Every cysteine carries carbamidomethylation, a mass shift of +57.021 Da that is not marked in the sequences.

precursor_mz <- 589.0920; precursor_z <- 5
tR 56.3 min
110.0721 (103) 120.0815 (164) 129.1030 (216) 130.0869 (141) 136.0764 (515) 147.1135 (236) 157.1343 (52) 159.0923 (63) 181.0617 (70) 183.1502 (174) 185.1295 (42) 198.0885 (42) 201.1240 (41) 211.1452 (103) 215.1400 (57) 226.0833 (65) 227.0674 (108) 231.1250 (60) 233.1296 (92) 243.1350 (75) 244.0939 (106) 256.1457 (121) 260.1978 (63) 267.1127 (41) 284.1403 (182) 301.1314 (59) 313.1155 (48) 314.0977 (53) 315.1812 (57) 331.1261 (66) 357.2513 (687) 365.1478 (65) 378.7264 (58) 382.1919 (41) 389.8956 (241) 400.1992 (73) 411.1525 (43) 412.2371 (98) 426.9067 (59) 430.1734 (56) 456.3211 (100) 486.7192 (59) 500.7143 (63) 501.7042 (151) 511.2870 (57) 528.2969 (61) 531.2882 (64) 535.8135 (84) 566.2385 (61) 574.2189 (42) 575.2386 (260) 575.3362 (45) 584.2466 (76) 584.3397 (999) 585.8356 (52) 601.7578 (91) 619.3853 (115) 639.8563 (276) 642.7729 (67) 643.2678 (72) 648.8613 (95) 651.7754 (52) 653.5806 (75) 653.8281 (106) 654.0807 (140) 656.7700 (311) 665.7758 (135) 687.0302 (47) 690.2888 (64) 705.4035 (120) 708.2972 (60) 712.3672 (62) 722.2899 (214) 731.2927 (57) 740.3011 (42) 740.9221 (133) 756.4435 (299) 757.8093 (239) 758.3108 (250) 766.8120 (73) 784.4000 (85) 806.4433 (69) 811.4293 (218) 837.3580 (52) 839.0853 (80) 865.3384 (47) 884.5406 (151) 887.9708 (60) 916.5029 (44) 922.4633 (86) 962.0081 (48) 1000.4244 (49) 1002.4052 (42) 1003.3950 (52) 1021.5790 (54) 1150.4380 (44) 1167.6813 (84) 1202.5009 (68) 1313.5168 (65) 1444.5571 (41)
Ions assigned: 147.1135 = y1, 260.1978 = y2, 357.2513 = y3, 456.3211 = y4, 619.3853 = y5, 756.4435 = y6, 378.7264 = y6(2+), 884.5406 = y7, 535.8135 = y8(2+), 1167.6813 = y9, 584.3397 = y9(2+), 389.8956 = y9(3+), 648.8613 = y10(2+), 705.4035 = y11(2+), 740.9221 = y12(2+), 806.4433 = y13(2+), 887.9708 = y14(2+), 687.0302 = y16(3+), 784.4000 = y18(3+), 244.0939 = b2, 331.1261 = b3, 584.2466 = b9(2+), 665.7758 = b10(2+), 731.2927 = b11(2+), 766.8120 = b12(2+), 129.1030 = y1-H2O, 130.0869 = y1-NH3, 639.8563 = y10-H2O(2+), 226.0833 = b2-H2O, 227.0674 = b2-NH3, 313.1155 = b3-H2O, 314.0977 = b3-NH3, 411.1525 = b4-NH3, 574.2189 = b5-NH3, 865.3384 = b7-H2O, 1002.4052 = b8-H2O, 501.7042 = b8-H2O(2+), 575.2386 = b9-H2O(2+), 1313.5168 = b10-NH3, 656.7700 = b10-H2O(2+), 1444.5571 = b11-NH3, 722.2899 = b11-H2O(2+), 757.8093 = b12-H2O(2+), 157.1343 = AL-CO internal, 183.1502 = PI-CO internal, 185.1295 = AL internal, 211.1452 = PI internal, 215.1400 = LE-CO internal, 243.1350 = LE internal, 256.1457 = PW-CO internal, 284.1403 = PW internal, 301.1314 = HY internal, 315.1812 = WK internal, 400.1992 = HYV internal, 412.2371 = PWK internal, 430.1734 = YEH internal, 528.2969 = KHYV internal, 690.2888 = PYYEH internal, 811.4293 = PWKHYV internal, 837.3580 = PYYEHF internal, 110.0721 = imm(H), 120.0815 = imm(F), 136.0764 = imm(Y), 159.0923 = imm(W), 758.3108 = b12-H2O(2+) isotope
Match: QDSPYYEHFYMALEPWKHYVPIK
Assignment confidence: 99%
Modifications: none; Formula: C142H193N31O36S; Error: +9.9 ppm; Backbone bonds with an ion: 18 of 22; Protein match: Protein O-glucosyltransferase 3 (POGLUT3, Q7Z4H8); Position in protein: 395-417; Organism: Homo sapiens

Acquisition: Source species: Homo sapiens. Cleavage enzyme: trypsin. Fragmentation by HCD.